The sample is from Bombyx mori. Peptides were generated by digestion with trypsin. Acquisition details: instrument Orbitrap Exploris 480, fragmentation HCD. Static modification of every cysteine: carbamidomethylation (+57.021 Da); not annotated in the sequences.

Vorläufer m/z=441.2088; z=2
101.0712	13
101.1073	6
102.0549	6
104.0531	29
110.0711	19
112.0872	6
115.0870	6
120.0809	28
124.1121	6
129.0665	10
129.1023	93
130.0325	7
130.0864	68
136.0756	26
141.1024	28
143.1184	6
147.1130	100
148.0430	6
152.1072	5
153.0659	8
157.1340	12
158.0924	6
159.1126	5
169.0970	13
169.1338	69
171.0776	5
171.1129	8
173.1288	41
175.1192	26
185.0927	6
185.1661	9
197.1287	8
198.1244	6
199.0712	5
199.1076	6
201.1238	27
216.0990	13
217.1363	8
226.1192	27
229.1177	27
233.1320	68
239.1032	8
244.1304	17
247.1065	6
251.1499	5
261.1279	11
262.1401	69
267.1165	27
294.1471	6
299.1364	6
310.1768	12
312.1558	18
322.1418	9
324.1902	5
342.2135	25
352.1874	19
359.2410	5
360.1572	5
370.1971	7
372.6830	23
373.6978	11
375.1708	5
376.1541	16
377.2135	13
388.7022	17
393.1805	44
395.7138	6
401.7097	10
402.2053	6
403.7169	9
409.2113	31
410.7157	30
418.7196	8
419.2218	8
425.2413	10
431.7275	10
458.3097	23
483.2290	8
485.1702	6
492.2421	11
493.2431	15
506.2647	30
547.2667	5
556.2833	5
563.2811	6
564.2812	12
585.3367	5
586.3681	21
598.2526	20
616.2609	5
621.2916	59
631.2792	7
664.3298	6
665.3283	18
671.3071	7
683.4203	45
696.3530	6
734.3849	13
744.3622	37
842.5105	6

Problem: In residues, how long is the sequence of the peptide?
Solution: 7 residues long.

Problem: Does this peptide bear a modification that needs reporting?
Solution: Yes, it bears oxidation on M1.

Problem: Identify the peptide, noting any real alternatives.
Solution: M(+15.99)IDLMDK
Chance of being right: 99%

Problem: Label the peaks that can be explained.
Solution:
| m/z | ion |
|---|---|
| 101.1073 | imm. K |
| 104.0531 | imm. M |
| 129.1023 | y(1)-H2O |
| 130.0864 | y(1)-NH3 |
| 147.1130 | y(1) |
| 197.1287 | b(2)-CH4SO |
| 233.1320 | a(2) |
| 244.1304 | y(2)-H2O |
| 261.1279 | b(2) |
| 262.1401 | y(2) |
| 312.1558 | b(3)-CH4SO |
| 360.1572 | internal DLM |
| 375.1708 | y(3)-H2O |
| 376.1541 | b(3) |
| 393.1805 | y(3) |
| 409.2113 | p-CH4SO++ |
| 425.2413 | b(4)-CH4SO |
| 506.2647 | y(4) |
| 556.2833 | b(5)-CH4SO |
| 621.2916 | y(5) |
| 671.3071 | b(6)-CH4SO |

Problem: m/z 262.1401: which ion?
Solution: Peak at m/z 262.1401, assigned y(2): the last 2 residues (DK), charge 1+.